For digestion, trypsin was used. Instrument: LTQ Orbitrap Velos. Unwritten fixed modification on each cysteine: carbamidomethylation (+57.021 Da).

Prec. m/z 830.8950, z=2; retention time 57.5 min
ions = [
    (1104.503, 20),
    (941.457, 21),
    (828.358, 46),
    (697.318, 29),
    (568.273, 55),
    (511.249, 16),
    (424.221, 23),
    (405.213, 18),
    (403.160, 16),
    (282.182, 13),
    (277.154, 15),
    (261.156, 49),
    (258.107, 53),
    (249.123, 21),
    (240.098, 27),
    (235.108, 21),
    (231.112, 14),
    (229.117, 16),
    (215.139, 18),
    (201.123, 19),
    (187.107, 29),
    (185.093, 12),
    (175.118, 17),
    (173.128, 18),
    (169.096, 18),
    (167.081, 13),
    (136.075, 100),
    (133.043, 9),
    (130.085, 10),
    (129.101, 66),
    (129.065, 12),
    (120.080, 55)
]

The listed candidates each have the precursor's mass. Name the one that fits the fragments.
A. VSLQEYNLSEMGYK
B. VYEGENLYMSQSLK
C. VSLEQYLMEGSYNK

Option C. The b and y ion matches total 3 for A, 0 for B and 9 for C.

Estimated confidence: 0.99
Assignments:
  136.08 Y immonium
  129.10 y1-H2O
  568.27 y5
  258.11 internal-EQ
  261.16 y2
  828.36 y7
  697.32 y6
  187.11 b2
  240.10 internal-EQ-H2O
  424.22 y3
  941.46 y8
  1104.50 y9
  201.12 internal-SL
  173.13 internal-SL-CO
  405.21 internal-QYL
  169.10 b2-H2O
  511.25 y4
  277.15 internal-YL
  282.18 b3-H2O
  130.09 y1-NH3